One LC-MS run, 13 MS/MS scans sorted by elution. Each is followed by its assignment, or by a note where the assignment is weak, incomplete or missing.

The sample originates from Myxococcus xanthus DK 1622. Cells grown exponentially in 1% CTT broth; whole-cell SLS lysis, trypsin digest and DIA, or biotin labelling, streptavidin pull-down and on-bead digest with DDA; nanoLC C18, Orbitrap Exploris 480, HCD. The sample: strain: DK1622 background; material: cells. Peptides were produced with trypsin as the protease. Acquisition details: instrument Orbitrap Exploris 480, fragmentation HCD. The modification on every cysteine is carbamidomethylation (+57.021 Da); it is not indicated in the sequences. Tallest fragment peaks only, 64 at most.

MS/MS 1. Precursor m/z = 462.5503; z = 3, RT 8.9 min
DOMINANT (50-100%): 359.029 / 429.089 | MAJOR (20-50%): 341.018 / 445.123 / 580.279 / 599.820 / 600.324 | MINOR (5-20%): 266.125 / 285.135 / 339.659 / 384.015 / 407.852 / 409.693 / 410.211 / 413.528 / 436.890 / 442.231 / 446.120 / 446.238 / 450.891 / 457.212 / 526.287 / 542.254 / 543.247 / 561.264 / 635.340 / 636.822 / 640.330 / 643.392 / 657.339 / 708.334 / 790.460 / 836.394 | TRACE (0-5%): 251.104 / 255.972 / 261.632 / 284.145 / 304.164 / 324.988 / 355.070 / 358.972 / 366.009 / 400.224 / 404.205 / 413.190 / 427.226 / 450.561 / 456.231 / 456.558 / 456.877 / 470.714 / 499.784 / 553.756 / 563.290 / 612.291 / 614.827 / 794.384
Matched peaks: y2 at 304.164, y4 at 446.238, y5 at 561.264, y6 at 708.334, y7 at 836.394, y10+++ at 413.528, b2 at 285.135, b3 at 413.190, b5++ at 339.659, b7++ at 470.714, y5-H2O at 543.247, y7-H2O++ at 409.693, y9-H2O++ at 542.254, parent-NH3+++ at 456.877
Top candidate: FHQHQFDAAER (0.90)
Precursor error: +1.3 ppm

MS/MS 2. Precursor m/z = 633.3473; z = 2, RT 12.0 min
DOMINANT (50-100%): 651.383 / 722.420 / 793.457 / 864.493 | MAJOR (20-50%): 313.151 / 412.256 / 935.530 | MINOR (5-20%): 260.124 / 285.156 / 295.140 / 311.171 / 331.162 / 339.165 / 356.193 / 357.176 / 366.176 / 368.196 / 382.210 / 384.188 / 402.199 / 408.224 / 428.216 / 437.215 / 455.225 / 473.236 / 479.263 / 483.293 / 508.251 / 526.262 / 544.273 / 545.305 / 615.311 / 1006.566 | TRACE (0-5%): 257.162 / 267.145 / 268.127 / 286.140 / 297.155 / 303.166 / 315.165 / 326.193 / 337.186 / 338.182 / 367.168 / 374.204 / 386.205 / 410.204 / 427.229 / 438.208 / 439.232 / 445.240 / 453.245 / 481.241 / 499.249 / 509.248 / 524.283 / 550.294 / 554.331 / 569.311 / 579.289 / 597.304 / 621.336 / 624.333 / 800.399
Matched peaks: y2 at 338.182, y3 at 439.232, y6 at 793.457, y7 at 864.493, b3 at 402.199, b4 at 473.236, b3-H2O at 384.188, b4-H2O at 455.225, a3 at 374.204, parent-H2O++ at 624.333
Top candidate: MNRALQITYR (0.45)

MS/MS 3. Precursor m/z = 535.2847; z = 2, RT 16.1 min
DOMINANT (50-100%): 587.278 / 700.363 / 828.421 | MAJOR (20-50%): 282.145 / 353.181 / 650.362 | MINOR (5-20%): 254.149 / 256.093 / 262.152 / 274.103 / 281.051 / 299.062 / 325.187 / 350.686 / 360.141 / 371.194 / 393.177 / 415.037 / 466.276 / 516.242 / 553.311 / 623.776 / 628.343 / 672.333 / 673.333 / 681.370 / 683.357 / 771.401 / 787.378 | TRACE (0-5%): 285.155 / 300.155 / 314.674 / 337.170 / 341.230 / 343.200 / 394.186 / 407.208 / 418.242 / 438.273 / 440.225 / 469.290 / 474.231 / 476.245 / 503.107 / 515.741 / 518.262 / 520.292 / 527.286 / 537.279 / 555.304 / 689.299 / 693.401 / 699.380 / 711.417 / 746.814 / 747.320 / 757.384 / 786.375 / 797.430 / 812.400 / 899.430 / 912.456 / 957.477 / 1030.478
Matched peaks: y5 at 587.278, y7 at 757.384, y8 at 828.421, y4-H2O at 440.225, int. VAE-H2O at 282.145, int. VAE at 300.155, int. AVAE at 371.194
Top candidate: QLAVAEDPAR (0.80)
Likely co-fragmented peptide: ASDFPSPPPR, charge 2, m/z 535.77; its peaks: b3 at 274.103, y4 at 466.276, y5 at 553.311, y6 at 650.362, y7 at 797.430, y8 at 912.456

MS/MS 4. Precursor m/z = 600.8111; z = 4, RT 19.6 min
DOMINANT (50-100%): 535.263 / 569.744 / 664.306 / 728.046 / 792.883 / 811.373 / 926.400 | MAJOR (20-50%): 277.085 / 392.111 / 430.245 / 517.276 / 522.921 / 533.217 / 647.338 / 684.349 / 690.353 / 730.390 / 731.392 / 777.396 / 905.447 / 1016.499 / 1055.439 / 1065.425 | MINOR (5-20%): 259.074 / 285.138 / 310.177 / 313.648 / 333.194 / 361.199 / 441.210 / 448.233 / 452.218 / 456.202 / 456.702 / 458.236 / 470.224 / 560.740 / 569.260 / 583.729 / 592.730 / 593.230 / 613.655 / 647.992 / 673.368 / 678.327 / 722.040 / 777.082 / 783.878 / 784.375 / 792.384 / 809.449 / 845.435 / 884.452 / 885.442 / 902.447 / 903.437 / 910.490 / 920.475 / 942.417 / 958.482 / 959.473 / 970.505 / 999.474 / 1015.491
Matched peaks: y2 at 310.177, y7 at 809.449, y8 at 910.490, y16++ at 884.452, y17+++ at 613.655, y18++ at 970.505, y18+++ at 647.338, y19+++ at 690.353, y20+++ at 728.046
Top candidate: AFLETASKEEGAQKTESGLIYK (0.90)
Precursor error: -2.8 ppm
Likely co-fragmented peptide: M(+15.99)EDFESSWR, charge 2, m/z 601.74; its peaks: b2 at 277.085, y2 at 361.199, b3 at 392.111, y3 at 448.233, y4 at 535.263, y5 at 664.306, y6 at 811.373, y7 at 926.400, y8 at 1055.439

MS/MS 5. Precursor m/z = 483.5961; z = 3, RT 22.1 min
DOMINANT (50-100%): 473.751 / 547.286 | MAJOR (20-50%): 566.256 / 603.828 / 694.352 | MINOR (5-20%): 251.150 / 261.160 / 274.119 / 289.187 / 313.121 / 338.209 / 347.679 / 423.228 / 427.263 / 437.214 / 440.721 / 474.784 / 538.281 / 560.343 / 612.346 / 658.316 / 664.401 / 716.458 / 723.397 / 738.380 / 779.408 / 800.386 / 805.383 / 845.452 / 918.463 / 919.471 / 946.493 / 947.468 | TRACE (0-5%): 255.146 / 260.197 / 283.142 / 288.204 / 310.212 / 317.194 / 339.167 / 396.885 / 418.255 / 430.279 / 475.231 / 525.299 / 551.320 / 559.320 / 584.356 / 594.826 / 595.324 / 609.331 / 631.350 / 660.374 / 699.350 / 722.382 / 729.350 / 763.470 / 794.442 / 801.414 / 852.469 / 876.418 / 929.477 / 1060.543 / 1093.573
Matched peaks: y3 at 289.187, y8 at 845.452, y8++ at 423.228, y9 at 946.493, y9++ at 473.751, y10 at 1093.573, y10++ at 547.286, y11++ at 603.828, y12++ at 660.374, y9-NH3 at 929.477, y10-H2O++ at 538.281, y11-H2O++ at 594.826, b3-H2O at 338.209, int. IF at 261.160, y11-H2O++ M+1 at 595.324
Top candidate: ELIFTGDRIDAAK (0.99)
Precursor error: -0.4 ppm

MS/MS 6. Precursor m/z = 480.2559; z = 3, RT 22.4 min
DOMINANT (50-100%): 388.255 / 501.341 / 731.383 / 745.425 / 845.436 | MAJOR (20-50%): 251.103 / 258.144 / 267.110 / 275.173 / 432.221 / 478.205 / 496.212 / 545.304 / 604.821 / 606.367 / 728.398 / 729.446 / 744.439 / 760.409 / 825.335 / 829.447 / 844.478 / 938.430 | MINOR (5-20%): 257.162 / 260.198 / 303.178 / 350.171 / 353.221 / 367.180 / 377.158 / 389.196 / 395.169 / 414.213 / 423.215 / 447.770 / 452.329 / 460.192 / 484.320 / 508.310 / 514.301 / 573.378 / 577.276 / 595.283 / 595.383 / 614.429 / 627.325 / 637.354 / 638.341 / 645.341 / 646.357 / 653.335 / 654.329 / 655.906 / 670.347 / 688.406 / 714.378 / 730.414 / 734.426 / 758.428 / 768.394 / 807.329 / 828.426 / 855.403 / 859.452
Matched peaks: y2 at 275.173, y3 at 388.255, y4 at 501.341, y5 at 614.429, y6 at 729.446, y7 at 844.478, b2 at 267.110, b4 at 395.169, b5 at 496.212, b6 at 595.283, b8 at 825.335, b9 at 938.430, y2-H2O at 257.162, y2-NH3 at 258.144, y4-NH3 at 484.320, y12-H2O++ at 646.357, b4-H2O at 377.158, b5-H2O at 478.205, b6-H2O at 577.276, b8-H2O at 807.329
Top candidate: EHGATVDDLLLQK (0.99)
Precursor error: -0.3 ppm

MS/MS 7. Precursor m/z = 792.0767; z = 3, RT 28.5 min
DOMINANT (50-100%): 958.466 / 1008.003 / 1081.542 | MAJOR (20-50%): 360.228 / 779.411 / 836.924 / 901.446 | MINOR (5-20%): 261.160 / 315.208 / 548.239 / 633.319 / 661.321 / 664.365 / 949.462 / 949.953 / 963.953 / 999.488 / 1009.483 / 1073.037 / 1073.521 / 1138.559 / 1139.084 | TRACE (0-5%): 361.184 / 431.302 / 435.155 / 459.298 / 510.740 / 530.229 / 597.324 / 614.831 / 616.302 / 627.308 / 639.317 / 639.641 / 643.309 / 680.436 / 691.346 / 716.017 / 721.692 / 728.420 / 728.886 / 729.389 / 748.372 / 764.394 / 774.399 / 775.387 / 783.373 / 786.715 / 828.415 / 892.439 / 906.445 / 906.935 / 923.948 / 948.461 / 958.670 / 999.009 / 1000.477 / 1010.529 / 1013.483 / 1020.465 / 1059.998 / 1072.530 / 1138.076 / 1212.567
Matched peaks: y5 at 680.436, y10++ at 614.831, y11++ at 664.365, y12++ at 728.886, y13++ at 779.411, y14++ at 836.924, y15++ at 901.446, y16++ at 958.466, y17++ at 1008.003, y18++ at 1081.542, y19++ at 1138.076, b3 at 360.228, b4 at 459.298, y14-NH3++ at 828.415, y15-H2O++ at 892.439, y16-H2O++ at 949.462, y16-NH3++ at 949.953, y17-NH3++ at 999.488, y18-H2O++ at 1072.530, a4 at 431.302, int. LF at 261.160, y12++ M+1 at 729.389, y18-H2O++ M+1 at 1073.037
Top candidate: VLFVNEDTEVTNFGEHLVRR (0.99)
Precursor error: +0.2 ppm

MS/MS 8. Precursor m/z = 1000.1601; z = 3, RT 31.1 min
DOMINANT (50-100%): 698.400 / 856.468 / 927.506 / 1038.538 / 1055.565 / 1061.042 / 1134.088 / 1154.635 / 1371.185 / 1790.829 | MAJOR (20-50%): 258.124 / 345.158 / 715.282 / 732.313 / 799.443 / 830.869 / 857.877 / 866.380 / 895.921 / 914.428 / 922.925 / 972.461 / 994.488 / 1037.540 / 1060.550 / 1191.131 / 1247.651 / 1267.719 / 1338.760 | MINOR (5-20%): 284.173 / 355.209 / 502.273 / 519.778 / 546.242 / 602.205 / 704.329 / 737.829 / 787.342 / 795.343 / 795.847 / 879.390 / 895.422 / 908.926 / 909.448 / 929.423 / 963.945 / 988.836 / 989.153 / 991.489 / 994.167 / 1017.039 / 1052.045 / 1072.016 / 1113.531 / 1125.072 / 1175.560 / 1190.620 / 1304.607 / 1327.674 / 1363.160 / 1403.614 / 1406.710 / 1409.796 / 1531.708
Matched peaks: y2 at 284.173, y3 at 355.209, y4 at 502.273, y6 at 698.400, y7 at 799.443, y8 at 856.468, y9 at 927.506, y10 at 1055.565, y11 at 1154.635, y12 at 1267.719, y13 at 1338.760, y14 at 1409.796, y20++ at 1017.039, y21++ at 1060.550, y22++ at 1134.088, y23++ at 1190.620, y24++ at 1247.651, y25++ at 1327.674, y26++ at 1371.185, y27++ at 1406.710, b2 at 258.124, b3 at 345.158, b6 at 732.313, b7 at 879.390, b14++ at 795.343, b15++ at 830.869, b16++ at 866.380, b17++ at 922.925, b18++ at 972.461, b20++ at 1072.016, y10-H2O at 1037.540, y10-NH3 at 1038.538, y10-NH3++ at 519.778, y21-NH3++ at 1052.045, y22-H2O++ at 1125.072, b5-NH3 at 602.205, b6-NH3 at 715.282, b16-NH3++ at 857.877, b18-NH3++ at 963.945, parent-H2O+++ at 994.167, parent-NH3+++ at 994.488, b14++ M+1 at 795.847, y23++ M+1 at 1191.131
Top candidate: WASCNIFSTQDHAAAALVQAGTPVFAHK (0.99)
Precursor error: +1.0 ppm

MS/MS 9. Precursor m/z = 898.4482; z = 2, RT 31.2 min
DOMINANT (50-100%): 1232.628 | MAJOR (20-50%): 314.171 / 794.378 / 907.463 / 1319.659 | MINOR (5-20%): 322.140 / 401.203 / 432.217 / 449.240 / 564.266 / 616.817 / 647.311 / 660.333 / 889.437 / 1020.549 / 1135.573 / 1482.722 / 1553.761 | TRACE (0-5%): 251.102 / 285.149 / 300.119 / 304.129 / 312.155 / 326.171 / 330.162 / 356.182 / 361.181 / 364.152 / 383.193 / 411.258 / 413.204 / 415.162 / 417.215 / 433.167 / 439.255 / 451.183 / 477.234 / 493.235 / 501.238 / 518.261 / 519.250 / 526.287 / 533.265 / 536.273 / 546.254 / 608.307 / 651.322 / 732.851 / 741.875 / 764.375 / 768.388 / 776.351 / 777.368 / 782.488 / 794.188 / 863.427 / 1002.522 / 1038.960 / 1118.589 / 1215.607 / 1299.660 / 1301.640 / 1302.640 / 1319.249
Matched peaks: y3 at 361.181, y4 at 432.217, y5 at 533.265, y6 at 647.311, y7 at 794.378, y8 at 907.463, y9 at 1020.549, y10 at 1135.573, y11 at 1232.628, y11++ at 616.817, y12 at 1319.659, y12++ at 660.333, y13 at 1482.722, y14 at 1553.761, b3 at 314.171, b4 at 477.234, b5 at 564.266, b7 at 776.351, b8 at 889.437, b9 at 1002.522, y11-NH3 at 1215.607, y11-NH3++ at 608.307, y12-H2O at 1301.640, y12-NH3 at 1302.640, y12-H2O++ at 651.322, b5-H2O at 546.254, a4 at 449.240, a5 at 536.273, int. YS at 251.102, int. SPD at 300.119, int. AYS-H2O at 304.129, int. AYS at 322.140, int. PDL at 326.171, int. EAY at 364.152, int. SPDL at 413.204, int. PDLI at 439.255, int. EAYS at 451.183
Top candidate: LEAYSPDLIFNTAEGR (0.99)
Precursor error: +1.7 ppm

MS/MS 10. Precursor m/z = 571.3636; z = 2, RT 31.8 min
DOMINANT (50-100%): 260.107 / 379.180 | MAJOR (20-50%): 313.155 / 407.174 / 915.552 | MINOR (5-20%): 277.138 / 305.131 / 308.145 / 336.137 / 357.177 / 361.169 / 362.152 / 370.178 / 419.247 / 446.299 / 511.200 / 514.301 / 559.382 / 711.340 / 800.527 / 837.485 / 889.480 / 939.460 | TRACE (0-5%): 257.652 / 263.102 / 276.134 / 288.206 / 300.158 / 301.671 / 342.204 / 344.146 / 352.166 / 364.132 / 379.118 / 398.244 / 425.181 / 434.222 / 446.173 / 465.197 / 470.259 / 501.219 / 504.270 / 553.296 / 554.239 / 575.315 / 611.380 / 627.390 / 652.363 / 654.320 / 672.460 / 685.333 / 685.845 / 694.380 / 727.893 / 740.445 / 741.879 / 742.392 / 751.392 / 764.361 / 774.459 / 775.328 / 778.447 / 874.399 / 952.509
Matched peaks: y4 at 446.299, y5 at 559.382, y6 at 672.460, y7 at 800.527, y8 at 915.552, b3 at 342.204, b4 at 470.259
Top candidate: LIDQLLTVVK (0.90)
Precursor error: +0.7 ppm

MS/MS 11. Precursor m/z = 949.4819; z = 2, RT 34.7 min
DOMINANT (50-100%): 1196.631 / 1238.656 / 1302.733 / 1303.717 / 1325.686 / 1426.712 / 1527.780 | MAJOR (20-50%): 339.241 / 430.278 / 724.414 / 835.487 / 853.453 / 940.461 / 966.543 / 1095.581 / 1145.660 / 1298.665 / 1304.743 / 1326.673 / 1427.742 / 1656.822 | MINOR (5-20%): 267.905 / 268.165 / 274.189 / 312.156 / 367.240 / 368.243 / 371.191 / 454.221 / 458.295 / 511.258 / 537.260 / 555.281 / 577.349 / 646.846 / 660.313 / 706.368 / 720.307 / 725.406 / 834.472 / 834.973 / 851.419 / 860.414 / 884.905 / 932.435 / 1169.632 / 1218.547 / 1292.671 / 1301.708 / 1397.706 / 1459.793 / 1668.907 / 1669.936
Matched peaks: y2 at 274.189, y4 at 430.278, y5 at 577.349, y6 at 724.414, y7 at 853.453, y8 at 966.543, y9 at 1095.581, y10 at 1196.631, y11 at 1325.686, y12 at 1426.712, y13 at 1527.780, y14 at 1656.822, b4 at 371.191, b9 at 932.435, b5-H2O at 454.221, b6-H2O at 555.281, parent-H2O++ at 940.461
Top candidate: AAVETTETELEFFGVVR (0.99)
Precursor error: +1.2 ppm

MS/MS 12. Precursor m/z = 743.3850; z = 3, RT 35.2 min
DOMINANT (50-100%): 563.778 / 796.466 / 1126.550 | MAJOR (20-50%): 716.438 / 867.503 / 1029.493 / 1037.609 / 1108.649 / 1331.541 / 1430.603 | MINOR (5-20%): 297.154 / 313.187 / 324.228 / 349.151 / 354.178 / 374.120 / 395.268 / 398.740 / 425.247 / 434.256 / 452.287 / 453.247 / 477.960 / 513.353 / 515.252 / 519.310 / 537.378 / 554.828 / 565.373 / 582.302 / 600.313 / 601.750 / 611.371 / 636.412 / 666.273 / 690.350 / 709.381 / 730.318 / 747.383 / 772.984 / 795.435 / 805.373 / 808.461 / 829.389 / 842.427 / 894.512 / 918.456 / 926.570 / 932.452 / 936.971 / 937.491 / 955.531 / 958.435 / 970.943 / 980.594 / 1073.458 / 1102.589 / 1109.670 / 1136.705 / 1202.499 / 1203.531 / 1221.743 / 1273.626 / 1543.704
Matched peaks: y9 at 932.452, y10 at 1029.493, y10++ at 515.252, y11 at 1126.550, y11++ at 563.778, y12 at 1273.626, y19++ at 936.971, b8 at 709.381, b9 at 808.461, b10 at 955.531, b11 at 1102.589, int. PAGA at 297.154, int. QAL at 313.187, int. LIP at 324.228, int. PAGAG at 354.178, int. LIPA at 395.268, int. PAGAGV at 453.247
Top candidate: ELIPAGAGVFFPPGDSQALADR (0.90)
Precursor error: +2.6 ppm

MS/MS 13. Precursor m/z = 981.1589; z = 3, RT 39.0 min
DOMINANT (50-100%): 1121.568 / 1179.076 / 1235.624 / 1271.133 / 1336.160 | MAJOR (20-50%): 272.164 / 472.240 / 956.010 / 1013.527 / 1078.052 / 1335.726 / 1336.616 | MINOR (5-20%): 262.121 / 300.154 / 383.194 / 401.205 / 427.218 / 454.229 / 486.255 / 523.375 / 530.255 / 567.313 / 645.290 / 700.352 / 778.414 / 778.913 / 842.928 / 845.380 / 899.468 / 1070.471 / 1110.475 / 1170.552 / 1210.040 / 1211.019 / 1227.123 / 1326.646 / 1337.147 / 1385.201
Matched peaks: y4 at 530.255, y5 at 645.290, y14++ at 778.414, y15++ at 842.928, y16++ at 899.468, y17++ at 956.010, y18++ at 1013.527, y19++ at 1078.052, y20++ at 1121.568, y21++ at 1179.076, y22++ at 1235.624, y25++ at 1385.201, b3 at 272.164, b4 at 401.205, b5 at 472.240, b7 at 700.352, b24++ at 1271.133, y21-NH3++ at 1170.552, y22-NH3++ at 1227.123, b4-H2O at 383.194, b5-H2O at 454.229, b6-H2O at 567.313, b25-H2O++ at 1326.646, int. AVE at 300.154, y14++ M+1 at 778.913
Top candidate: TAVEALDSEDLLEGATLLIARDDEEPR (0.99)
Precursor error: -0.5 ppm